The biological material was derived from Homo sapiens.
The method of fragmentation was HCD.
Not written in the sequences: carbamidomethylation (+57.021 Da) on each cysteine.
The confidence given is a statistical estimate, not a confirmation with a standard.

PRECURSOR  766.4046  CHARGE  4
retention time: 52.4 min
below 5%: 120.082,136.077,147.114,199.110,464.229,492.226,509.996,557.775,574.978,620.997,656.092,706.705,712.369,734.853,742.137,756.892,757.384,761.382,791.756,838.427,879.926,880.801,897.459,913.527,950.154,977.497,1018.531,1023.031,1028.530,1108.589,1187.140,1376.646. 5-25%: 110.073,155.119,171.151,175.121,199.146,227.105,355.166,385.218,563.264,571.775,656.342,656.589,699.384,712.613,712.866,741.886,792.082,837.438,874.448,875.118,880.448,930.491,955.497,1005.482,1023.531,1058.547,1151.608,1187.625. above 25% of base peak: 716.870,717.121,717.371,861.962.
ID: VVPEQHASVAGQHPLDWLLTDRGPFHR (90%)
Modifications: none
Molecular formula: C138H208N42O38
Calculated mass: 3061.5635 Da
Matched intensity: 70%
Bonds covered: 12 of 26
From protein: BMP/retinoic acid-inducible neural-specific protein 2 (BRINP2, Q9C0B6)
Residues: 41-67
Annotated peaks:
717.371  y_25++++ M+2
717.121  y_25++++ M+1
716.870  y_25++++
861.962  y_14++
955.497  y_25+++
171.151  a_2
110.073  H immonium
199.146  b_2
175.121  y_1
699.384  y_11++
385.218  y_6++
355.166  internal PEQ
930.491  y_15++
837.438  y_22+++
1058.547  y_18++
1023.531  y_17++ M+1
563.264  internal PEQHA
1151.608  y_20++
492.226  internal PEQH
791.756  y_21+++
1187.140  y_21++
756.892  y_12++
1018.531  b_10
1023.031  y_17++
574.978  y_14+++
120.082  F immonium